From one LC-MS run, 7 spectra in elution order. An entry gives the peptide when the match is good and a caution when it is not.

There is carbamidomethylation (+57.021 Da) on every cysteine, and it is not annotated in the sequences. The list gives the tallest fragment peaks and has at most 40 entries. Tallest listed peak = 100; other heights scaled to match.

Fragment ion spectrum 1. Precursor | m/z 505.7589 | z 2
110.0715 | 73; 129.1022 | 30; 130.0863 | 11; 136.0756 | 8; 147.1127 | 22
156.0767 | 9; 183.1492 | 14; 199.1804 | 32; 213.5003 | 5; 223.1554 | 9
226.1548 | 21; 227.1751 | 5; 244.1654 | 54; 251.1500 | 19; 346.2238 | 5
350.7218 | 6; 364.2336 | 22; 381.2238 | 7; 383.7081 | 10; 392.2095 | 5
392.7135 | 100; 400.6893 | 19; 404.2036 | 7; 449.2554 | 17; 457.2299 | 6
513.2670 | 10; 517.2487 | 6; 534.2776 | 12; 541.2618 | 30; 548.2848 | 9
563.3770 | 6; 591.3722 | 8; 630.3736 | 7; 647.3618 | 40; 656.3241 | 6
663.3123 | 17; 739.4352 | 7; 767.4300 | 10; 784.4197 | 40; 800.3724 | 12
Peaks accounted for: imm(H) = 110.07, y_1-H2O = 129.10, y_1-NH3 = 130.09, y_1 = 147.11, a_2 = 183.15, y_7^2 = 400.69, y_8^2 = 457.23, y_5 = 548.28, y_6 = 663.31, y_7 = 800.37
First choice: PLHDGCALK
Posterior probability: 99%
Lower-ranked matches: -
Precursor error: +1.7 ppm
Bonds covered: 5 of 8
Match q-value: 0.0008
Precursor neutral mass: 1009.503 Da

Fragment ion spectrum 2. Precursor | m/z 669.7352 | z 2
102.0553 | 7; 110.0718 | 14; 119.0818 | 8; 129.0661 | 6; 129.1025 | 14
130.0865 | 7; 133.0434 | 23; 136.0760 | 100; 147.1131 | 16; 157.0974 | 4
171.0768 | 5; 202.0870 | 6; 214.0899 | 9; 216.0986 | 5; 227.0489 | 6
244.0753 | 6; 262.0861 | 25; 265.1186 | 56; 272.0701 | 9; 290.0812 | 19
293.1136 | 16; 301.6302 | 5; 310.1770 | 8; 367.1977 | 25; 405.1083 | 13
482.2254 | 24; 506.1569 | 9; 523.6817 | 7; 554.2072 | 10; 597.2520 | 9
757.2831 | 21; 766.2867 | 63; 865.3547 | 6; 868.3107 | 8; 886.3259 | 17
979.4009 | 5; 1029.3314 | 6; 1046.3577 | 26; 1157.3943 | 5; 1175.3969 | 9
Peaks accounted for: imm(E) = 102.06, y_1-H2O = 129.10, y_1-NH3 = 130.09, imm(C(cam)) = 133.04, imm(Y) = 136.08, y_1 = 147.11, internal EC-CO = 262.09, a_2 = 265.12, internal EC-H2O = 272.07, internal EC = 290.08, b_2 = 293.11, y_2 = 310.18, y_3 = 367.20, internal ECD = 405.11, y_4 = 482.23, y_8^2 = 523.68, y_5 = 597.25, y_6 = 757.28, y_7-H2O = 868.31, y_7 = 886.33, y_8-NH3 = 1029.33, y_8 = 1046.36, y_9-H2O = 1157.39, y_9 = 1175.40
First choice: YECECDN(+0.98)GYK
Posterior probability: 99%
Lower-ranked matches: -
Precursor error: +1.4 ppm
Bonds covered: 9 of 9
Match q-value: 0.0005
Precursor neutral mass: 1337.456 Da

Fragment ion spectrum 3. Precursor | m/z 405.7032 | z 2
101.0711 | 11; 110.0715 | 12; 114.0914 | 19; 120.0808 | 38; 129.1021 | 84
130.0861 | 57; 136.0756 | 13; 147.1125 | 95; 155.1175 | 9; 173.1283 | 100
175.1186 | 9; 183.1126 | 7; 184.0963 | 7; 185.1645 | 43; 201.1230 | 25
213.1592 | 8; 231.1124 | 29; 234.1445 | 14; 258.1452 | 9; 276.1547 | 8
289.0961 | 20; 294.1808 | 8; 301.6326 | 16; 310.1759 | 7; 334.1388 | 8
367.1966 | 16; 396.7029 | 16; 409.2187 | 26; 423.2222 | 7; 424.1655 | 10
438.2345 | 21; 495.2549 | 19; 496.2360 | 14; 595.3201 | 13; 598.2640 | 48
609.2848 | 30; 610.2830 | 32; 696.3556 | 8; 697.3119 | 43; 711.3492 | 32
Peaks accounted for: imm(F) = 120.08, y_1-H2O = 129.10, y_1-NH3 = 130.09, y_1 = 147.11, a_2 = 173.13, b_2-H2O = 183.11, b_2 = 201.12, y_2 = 234.14, y_4 = 438.23, y_5 = 495.25, y_6 = 610.28, y_7 = 697.31
First choice: LSDGGFSK
Posterior probability: 90%
Lower-ranked matches: -
Precursor error: -0.1 ppm
Bonds covered: 6 of 7
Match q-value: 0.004
Precursor neutral mass: 809.392 Da

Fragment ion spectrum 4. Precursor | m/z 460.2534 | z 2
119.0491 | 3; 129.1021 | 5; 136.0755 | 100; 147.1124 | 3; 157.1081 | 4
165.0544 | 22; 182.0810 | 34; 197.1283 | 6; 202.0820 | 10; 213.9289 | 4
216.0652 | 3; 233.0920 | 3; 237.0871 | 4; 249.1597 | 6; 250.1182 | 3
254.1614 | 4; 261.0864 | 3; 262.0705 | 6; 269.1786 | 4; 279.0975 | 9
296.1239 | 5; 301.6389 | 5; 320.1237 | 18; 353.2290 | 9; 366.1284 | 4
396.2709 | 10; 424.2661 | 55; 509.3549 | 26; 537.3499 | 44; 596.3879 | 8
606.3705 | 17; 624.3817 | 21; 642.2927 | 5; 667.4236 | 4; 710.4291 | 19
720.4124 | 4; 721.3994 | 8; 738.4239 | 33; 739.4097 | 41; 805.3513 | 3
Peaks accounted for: imm(Y) = 136.08, y_1 = 182.08, internal PV = 197.13, internal SN = 202.08, b_2 = 254.16, b_5^2 = 269.18, y_2-NH3 = 279.10, y_2 = 296.12, b_3 = 353.23, y_3-NH3 = 366.13, a_4 = 396.27, b_4 = 424.27, a_5 = 509.35, b_5 = 537.35, a_6 = 596.39, b_6-H2O = 606.37, b_6 = 624.38, a_7 = 710.43, b_7-H2O = 720.41, b_7-NH3 = 721.40, b_7 = 738.42
First choice: RPVALSNY
Posterior probability: 99%
Lower-ranked matches: -
Precursor error: -0.1 ppm
Bonds covered: 6 of 7
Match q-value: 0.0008
Precursor neutral mass: 918.492 Da

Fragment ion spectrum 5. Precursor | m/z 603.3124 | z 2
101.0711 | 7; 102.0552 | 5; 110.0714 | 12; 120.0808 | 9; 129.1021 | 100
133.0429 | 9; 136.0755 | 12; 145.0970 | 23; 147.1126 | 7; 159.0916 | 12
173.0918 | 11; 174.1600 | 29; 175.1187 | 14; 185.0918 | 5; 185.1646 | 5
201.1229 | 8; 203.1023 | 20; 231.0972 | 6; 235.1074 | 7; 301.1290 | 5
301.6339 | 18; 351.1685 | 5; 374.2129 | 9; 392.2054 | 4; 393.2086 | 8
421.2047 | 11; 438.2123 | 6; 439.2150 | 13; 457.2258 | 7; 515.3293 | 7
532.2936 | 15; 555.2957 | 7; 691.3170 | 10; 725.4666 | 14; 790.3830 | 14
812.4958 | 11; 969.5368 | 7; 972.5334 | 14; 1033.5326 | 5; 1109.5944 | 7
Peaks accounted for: y_1-H2O = 129.10, a_2 = 145.10, y_1 = 147.11, b_2 = 173.09, y_3 = 351.17, y_10-CH4SO = 969.54, y_10 = 1033.53
First choice: TAGDGLNILGM(+15.99)K
Posterior probability: 55%
Lower-ranked matches: other (confidence 45%)
Precursor neutral mass: 1204.610 Da

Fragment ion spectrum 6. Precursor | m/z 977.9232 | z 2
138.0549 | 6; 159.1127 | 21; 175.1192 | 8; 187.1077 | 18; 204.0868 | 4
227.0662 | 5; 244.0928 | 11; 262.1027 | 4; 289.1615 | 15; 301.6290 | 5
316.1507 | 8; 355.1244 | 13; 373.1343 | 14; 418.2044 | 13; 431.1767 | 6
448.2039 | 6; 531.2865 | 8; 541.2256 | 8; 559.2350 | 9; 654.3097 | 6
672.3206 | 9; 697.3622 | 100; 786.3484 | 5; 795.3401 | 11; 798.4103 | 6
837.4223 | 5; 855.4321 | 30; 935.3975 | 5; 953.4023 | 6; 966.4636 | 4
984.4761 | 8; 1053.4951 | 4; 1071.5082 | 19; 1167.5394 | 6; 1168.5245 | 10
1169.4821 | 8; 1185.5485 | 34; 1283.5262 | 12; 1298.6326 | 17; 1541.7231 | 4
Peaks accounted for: a_2 = 159.11, y_1 = 175.12, b_2 = 187.11, internal DQ = 244.09, y_2 = 289.16, b_3 = 316.15, internal EDQ-H2O = 355.12, internal EDQ = 373.13, y_3 = 418.20, b_4 = 431.18, y_4 = 531.29, b_5-H2O = 541.23, b_5 = 559.24, b_6-H2O = 654.31, b_6 = 672.32, y_6-H3PO4 = 697.36, y_6 = 795.34, y_7-H3PO4 = 798.41, y_8-H3PO4 = 855.43, y_8-H2O = 935.40, y_8 = 953.40, y_9-H3PO4 = 984.48, y_10-H3PO4 = 1071.51, y_10 = 1169.48, y_11-H3PO4 = 1185.55, y_11 = 1283.53, y_12-H3PO4 = 1298.63, y_14-H3PO4 = 1541.72
First choice: SVEDQLNSEGTPS(+79.97)LENR
Posterior probability: 99%
Lower-ranked matches: -
Precursor error: +0.1 ppm
Bonds covered: 12 of 16
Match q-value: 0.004
Precursor neutral mass: 1953.832 Da

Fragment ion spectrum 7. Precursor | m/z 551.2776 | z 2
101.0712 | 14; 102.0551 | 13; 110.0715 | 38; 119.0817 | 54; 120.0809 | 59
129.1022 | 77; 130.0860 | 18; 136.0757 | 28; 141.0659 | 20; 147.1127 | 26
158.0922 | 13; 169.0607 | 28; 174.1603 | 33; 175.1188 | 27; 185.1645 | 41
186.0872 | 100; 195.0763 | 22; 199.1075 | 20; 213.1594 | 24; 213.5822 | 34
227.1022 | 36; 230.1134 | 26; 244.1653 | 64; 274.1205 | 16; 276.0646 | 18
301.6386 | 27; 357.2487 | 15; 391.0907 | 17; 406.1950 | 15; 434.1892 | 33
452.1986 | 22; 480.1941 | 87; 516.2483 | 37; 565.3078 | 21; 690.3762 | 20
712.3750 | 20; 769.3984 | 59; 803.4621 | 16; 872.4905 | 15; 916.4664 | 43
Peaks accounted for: imm(F) = 120.08, imm(Y) = 136.08, a_2 = 158.09, b_2-NH3 = 169.06, y_1 = 175.12, b_2 = 186.09, y_4 = 565.31, y_5 = 712.38, y_6 = 769.40, y_7 = 916.47
First choice: ANFGFNLYR
Posterior probability: 99%
Lower-ranked matches: -
Precursor error: +0.3 ppm
Bonds covered: 5 of 8
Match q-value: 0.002
Precursor neutral mass: 1100.541 Da

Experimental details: Sample origin: Xenopus laevis. The study characterises the protein composition of calvaria (frontoparietal) bone from metamorphic Xenopus laevis tadpoles, to compare variation between sister proteins produced by gene duplication. Bone matrix proteins were extracted sequentially with guanidine (E1) and then EDTA (E2) and analysed by shotgun proteomics. Stage NF60 calvaria cleaned with collagenase/trypsin and dried, chondroitinase-treated, then extracted sequentially with 4 M guanidine (E1) and 0.5 M EDTA (E2). SP3 cleanup and trypsin digestion, reversed-phase nanoLC on UltiMate 3000 with Q Exactive HF-X, HCD. Conditions of this sample: material: calvaria bone (frontoparietal); time: stage NF60 (metamorphic tadpole). Peptides were produced with trypsin as the protease. MS/MS on Q Exactive HF-X, fragmentation by HCD.